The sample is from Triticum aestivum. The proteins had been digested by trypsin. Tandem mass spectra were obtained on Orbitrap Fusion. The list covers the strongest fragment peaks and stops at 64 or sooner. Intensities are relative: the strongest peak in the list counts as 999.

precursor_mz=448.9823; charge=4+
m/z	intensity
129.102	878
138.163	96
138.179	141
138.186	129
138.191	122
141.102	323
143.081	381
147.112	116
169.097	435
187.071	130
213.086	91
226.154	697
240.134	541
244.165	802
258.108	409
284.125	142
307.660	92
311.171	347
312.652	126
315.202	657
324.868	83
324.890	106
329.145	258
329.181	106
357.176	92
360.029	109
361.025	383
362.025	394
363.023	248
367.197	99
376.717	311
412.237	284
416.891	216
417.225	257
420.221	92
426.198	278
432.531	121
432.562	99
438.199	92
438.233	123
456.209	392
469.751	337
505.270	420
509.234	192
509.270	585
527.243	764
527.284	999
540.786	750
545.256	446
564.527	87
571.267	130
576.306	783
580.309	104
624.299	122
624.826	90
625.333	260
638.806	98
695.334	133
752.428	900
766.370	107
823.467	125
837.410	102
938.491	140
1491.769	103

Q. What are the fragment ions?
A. y1 at 147.112; y2 at 244.165; y3 at 315.202; y5 at 527.284; y7 at 752.428; y7++ at 376.717; y8 at 823.467; y8++ at 412.237; y9 at 938.491; y9++ at 469.751; y10++ at 505.270; y11++ at 540.786; y12++ at 576.306; y13++ at 624.826; y13+++ at 416.891; b5 at 545.256; b7++ at 357.176; y1-H2O at 129.102; y2-H2O at 226.154; y5-H2O at 509.270; b2-H2O at 240.134; b4-H2O at 456.209; b5-H2O at 527.243; b6-H2O at 624.299; b6-H2O++ at 312.652; b7-H2O at 695.334; b8-H2O at 766.370; b9-H2O at 837.410; AP-CO internal at 141.102; AA internal at 143.081; AP internal at 169.097; DA internal at 187.071; PD internal at 213.086; AAD internal at 258.108; DAP internal at 284.125; APAA internal at 311.171; AAAD internal at 329.145; PAAAD internal at 426.198; PKPD internal at 438.233; y13+++ isotope at 417.225

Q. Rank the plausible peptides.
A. EKTDAPAAADAPKPDAPK, very strong

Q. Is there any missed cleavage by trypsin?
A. The peptide has 1, after K2.

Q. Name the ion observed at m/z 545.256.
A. You are looking at b5 at m/z 545.256, which corresponds to the first 5 residues (EKTDA), charge 1+.

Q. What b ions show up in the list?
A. b5 and b7.